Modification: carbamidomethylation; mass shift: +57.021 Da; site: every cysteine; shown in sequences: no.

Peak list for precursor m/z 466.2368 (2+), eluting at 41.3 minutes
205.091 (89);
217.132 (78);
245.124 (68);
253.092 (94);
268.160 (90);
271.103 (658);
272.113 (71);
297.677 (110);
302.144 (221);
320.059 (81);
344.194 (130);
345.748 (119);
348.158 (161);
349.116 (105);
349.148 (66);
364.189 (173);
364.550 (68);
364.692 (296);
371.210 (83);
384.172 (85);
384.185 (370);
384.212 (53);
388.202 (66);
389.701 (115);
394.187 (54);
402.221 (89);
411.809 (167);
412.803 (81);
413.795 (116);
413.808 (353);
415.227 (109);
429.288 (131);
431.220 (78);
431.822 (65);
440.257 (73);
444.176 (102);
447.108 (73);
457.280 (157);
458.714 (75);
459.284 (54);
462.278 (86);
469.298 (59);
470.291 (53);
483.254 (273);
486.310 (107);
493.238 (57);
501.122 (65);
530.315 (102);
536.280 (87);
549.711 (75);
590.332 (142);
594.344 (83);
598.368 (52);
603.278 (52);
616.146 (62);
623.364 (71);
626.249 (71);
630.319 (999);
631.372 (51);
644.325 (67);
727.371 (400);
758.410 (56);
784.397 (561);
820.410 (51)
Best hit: FGPFVLHD 99%
Precursor mass error: -1.0 ppm | Matched intensity: 45% | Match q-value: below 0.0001 | From protein: DNA topoisomerase 1 (topA, A0A0H3CA12) | Protein positions: 727-734 | Species: Caulobacter vibrioides | Measured neutral mass: 930.459 Da | Cleavage: one end was not made by the enzyme
Peak annotations:
y2-18: 253.09
y2: 271.10
b3: 302.14
int. PFV: 344.19
y6^2: 364.19
y3: 384.19
int. PFVL: 457.28
y4: 483.25
y5: 630.32
y6: 727.37
y7: 784.40

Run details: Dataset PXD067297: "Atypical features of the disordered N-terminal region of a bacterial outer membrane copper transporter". The specimen is from Caulobacter vibrioides NA1000. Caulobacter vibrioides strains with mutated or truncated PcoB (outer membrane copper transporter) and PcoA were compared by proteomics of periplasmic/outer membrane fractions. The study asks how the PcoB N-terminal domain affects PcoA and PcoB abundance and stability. Peptides were produced with trypsin as the protease. The experiment used timsTOF Pro as its mass spectrometer.